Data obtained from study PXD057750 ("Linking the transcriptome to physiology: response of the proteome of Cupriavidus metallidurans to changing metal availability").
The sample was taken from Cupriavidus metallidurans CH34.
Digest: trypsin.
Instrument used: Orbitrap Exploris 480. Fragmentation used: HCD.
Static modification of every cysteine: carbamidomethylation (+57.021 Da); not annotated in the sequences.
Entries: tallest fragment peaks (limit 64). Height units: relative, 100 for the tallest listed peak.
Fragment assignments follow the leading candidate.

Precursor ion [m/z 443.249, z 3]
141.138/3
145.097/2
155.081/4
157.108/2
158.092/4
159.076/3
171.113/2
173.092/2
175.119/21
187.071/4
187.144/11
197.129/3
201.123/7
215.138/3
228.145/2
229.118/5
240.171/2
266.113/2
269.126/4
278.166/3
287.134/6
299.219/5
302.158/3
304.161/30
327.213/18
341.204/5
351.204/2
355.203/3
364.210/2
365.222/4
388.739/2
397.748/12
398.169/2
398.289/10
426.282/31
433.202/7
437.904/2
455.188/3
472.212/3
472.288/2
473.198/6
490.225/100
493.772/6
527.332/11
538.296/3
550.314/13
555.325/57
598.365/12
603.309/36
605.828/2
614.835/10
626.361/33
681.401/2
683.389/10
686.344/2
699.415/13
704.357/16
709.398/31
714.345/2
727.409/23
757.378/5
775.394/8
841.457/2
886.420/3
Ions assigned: 175.119 is y1 +R | 472.288 is y4 +PLS | 365.222 is y6++ +TR | 493.772 is y8++ +QE | 550.314 is y9++ +I | 614.835 is y10++ +E | 229.118 is b2 +VE | 157.108 is y1-H2O | 158.092 is y1-NH3 | 841.457 is y7-NH3 | 605.828 is y10-H2O++ | 201.123 is a2
Proposed peptide: VEIQETRPLSR, 90%
PTMs: none
Chemical formula: C56H98N18O19
Theoretical neutral mass: 1326.7256 Da
Share of listed intensity explained: 12%
Backbone bonds with an ion: 6 of 10
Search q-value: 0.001
Protein match: Small ribosomal subunit protein uS17 (rpsQ, Q1LI46)
Residues: 66-76
Stretches of unproven order: Q4-E5, T6-R7, P8-S10
Likely also present: RAVVEATLGEER (3+), giving 228.145 is b2 | 304.161 is y2 | 327.213 is b3 | 426.282 is b4 | 433.202 is y3 | 490.225 is y4 | 555.325 is b5 | 603.309 is y5 | 626.361 is b6 | 704.357 is y6 | 727.409 is b7 | 775.394 is y7